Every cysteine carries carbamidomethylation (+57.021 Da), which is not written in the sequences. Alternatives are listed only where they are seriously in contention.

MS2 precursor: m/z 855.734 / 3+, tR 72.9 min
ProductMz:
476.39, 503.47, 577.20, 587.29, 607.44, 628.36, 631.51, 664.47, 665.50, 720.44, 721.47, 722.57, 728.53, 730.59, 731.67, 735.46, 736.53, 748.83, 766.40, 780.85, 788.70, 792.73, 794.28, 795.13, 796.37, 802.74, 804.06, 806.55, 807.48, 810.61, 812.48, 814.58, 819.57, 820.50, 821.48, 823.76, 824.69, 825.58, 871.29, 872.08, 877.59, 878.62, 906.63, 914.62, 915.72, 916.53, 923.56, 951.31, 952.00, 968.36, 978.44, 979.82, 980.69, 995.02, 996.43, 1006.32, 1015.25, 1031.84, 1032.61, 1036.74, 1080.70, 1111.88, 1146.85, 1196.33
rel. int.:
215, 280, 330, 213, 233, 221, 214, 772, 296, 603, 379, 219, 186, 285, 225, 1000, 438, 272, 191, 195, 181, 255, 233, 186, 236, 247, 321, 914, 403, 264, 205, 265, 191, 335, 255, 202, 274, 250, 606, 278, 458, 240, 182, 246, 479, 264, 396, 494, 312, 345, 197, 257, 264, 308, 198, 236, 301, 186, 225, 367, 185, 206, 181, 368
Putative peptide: LCYVALDFEQ[+0.9840]EM[+15.9949]ATAAASTSLEK 0.55; LCYVALDFEQEM[+15.9949]ATAAASTSLEK isolated at M+1 0.30
The 1 Da shift has two readings: isotope or deamidation.
Measured neutral mass: 2564.180 Da
Marked peaks (top candidate): 735.46 y7, 806.55 y8, 664.47 y6, 720.44 b6, 951.31 b17²⁺, 877.59 y9, 736.53 y7 M+1, 807.48 y8 M+1, 923.56 y17²⁺, 1036.74 b19-H2O²⁺, 577.20 y5, 995.02 b18²⁺, 665.50 y6 M+1, 792.73 y15²⁺, 878.62 y9 M+1, 607.44 b5, 476.39 y4, 978.44 y10, 1146.85 y21²⁺

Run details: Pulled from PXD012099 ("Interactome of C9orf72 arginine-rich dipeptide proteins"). Taxonomy: Drosophila melanogaster. The study identifies in vivo interaction partners of the toxic C9orf72 arginine-rich dipeptide repeat proteins (polyGR, polyPR) in adult Drosophila neurons. Tagged dipeptide proteins were expressed in adult neurons and purified by tandem affinity purification for LC-MS/MS, with polyGA as negative control and three independent replicates. Sample conditions: material: brain (adult neurons); genotype: elavGS-driven polyPR (90-100 repeats) with GSTAP tag; treatment: bait: polyPR; extract: tandem affinity purification (GSTAP). Enzyme used for proteolysis: trypsin. The measurements used LTQ Orbitrap Velos as the mass spectrometer and CID for fragmentation. Fragment tolerance: 0.5 m/z.